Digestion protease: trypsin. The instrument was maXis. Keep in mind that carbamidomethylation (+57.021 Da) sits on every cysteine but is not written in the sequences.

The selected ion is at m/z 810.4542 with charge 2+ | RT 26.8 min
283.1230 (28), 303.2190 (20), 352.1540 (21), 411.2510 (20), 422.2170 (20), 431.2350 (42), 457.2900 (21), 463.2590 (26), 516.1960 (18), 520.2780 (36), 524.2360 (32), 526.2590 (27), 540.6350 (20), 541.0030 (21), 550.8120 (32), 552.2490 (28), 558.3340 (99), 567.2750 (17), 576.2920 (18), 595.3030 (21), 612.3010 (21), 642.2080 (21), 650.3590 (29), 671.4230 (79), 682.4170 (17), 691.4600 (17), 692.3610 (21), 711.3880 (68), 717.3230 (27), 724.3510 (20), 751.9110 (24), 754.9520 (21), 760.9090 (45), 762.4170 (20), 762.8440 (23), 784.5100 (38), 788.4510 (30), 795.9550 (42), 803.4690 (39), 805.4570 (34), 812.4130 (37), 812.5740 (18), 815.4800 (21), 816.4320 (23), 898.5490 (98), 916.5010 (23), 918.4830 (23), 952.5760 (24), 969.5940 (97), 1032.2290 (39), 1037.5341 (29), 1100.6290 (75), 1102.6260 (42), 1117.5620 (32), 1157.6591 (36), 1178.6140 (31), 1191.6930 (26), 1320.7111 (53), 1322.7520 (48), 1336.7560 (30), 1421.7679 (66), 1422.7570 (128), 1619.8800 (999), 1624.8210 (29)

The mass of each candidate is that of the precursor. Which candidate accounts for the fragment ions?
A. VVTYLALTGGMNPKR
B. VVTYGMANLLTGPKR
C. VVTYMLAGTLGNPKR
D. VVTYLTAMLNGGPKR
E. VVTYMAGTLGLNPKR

Option B, VVTYGMANLLTGPKR. Matches (b and y ions) = 7 for A, 16 for B, 7 for C, 8 for D and 8 for E.

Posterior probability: 0.99
Peak identities: y2 = 303.2190 | y4 = 457.2900 | b4 = 463.2590 | b5 = 520.2780 | y10 2+ = 550.8120 | y5 = 558.3340 | y6 = 671.4230 | y13 2+ = 711.3880 | y14-H2O 2+ = 751.9110 | y14 2+ = 760.9090 | y7 = 784.5100 | y8 = 898.5490 | y9-NH3 = 952.5760 | y9 = 969.5940 | y10 = 1100.6290 | y11 = 1157.6591 | y12 = 1320.7111 | y13 = 1421.7679